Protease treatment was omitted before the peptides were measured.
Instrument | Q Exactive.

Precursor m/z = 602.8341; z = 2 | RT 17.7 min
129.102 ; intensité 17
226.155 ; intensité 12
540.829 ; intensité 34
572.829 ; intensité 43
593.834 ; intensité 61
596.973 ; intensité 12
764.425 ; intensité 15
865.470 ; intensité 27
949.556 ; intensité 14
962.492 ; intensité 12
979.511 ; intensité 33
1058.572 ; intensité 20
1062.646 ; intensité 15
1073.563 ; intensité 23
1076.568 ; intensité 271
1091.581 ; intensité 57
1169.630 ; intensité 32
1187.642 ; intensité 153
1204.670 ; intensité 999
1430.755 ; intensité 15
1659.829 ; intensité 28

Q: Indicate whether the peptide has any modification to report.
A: No, there is none to report.

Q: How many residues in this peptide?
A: Residues: 11.

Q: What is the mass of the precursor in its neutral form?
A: Neutral mass = 2 × (m/z − 1.00728) = 1203.654 Da.

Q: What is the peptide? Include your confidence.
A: KPNTSSKRSSL, probability 0.99

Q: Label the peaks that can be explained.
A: {"b2": 226.155, "precursor-H2O++": 593.834, "y7": 764.425, "y8": 865.470, "y9-NH3": 962.492, "y9": 979.511, "b10": 1073.563, "y10": 1076.568}